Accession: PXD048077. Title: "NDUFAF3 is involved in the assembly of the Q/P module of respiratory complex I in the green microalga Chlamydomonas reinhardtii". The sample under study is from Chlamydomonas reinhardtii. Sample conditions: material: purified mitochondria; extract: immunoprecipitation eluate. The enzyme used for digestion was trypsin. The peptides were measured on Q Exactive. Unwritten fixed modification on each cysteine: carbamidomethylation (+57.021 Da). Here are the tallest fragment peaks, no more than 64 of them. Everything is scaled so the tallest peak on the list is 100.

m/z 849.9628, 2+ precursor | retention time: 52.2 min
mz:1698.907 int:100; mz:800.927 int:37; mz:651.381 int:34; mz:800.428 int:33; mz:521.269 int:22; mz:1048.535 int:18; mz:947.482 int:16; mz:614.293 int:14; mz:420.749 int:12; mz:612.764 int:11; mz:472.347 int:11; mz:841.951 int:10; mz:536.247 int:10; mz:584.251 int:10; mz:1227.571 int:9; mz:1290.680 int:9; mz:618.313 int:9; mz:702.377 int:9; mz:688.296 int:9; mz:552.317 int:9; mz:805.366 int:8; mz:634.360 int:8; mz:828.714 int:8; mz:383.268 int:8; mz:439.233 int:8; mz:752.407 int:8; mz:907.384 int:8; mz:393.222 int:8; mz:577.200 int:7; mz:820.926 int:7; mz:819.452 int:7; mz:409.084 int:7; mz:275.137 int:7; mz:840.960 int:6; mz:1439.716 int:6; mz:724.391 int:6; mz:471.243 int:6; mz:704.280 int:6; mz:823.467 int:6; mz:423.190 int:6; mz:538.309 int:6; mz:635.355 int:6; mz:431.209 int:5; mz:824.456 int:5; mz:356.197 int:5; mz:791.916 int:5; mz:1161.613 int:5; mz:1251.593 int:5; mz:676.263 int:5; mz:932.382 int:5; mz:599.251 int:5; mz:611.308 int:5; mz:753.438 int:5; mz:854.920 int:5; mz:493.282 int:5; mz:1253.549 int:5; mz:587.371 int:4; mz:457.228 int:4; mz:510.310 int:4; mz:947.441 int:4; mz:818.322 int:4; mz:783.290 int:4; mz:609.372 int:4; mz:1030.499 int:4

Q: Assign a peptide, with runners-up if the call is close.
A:
#1 VPVNQITACEDVILK, confident, 99%

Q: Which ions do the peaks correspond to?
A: {"int. PVNQ": 439.233, "int. EDVI": 457.228, "y(4)": 472.347, "b(5)-NH3": 521.269, "b(5)": 538.309, "int. PVNQI": 552.317, "y(5)": 587.371, "b(6)-NH3": 634.360, "b(6)": 651.381, "y(12)++": 702.377, "y(14)-NH3++": 791.916, "y(14)++": 800.428, "y(14)++ isotope": 800.927, "b(8)": 823.467, "p-H2O++": 840.960, "y(8)": 947.482, "y(9)": 1048.535, "y(10)": 1161.613, "b(11)": 1227.571, "b(13)": 1439.716, "p": 1698.907}

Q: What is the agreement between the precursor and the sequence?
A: The calculated value is m/z 849.9584, and the resulting error is +5.2 ppm.